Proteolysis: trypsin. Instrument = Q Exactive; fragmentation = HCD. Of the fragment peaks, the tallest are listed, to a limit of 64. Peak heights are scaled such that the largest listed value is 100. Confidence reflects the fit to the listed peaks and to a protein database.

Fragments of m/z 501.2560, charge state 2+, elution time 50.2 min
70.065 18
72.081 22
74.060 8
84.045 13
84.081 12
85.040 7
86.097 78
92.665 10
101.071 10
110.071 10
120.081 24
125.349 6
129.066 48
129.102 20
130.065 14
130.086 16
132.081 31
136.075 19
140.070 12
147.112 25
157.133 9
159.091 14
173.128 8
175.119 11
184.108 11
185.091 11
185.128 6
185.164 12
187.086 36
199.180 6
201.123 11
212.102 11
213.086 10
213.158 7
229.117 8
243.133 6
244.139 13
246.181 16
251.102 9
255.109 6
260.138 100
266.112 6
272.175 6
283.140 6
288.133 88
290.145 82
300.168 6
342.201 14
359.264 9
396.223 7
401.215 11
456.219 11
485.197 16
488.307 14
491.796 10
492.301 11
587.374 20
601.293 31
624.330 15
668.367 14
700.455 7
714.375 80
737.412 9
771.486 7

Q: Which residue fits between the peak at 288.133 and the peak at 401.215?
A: The gap equals 113.082 and corresponds to leucine or isoleucine (L/I), which has a residue mass of 113.084.

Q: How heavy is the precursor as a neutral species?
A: 1000.497 Da; that is (m/z − 1.00728) times 2.

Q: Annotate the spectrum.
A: 260.14: a2 | 288.13: b2 | 290.15: y2 | 714.38: y6 | 86.10: Imm-L/I | 601.29: y5 | 72.08: Imm-V | 70.07: Imm-P | 485.20: y4-17 | 159.09: Imm-W | 185.16: internal LV-28 | 175.12: y1 | 185.09: internal PD-28 | 401.22: b3 | 213.09: internal PD | 74.06: a1 | 213.16: internal LV | 272.18: internal WL-28 | 300.17: internal WL

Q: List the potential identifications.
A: TWLVPDS[+27.9949]R
Certainty: 90%
Runners-up: n/a

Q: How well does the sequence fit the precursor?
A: The theoretical value, m/z 501.2562, yields a relative error of -0.3 ppm.

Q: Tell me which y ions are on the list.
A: y1, y2, y5 and y6.

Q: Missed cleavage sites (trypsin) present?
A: No site was missed.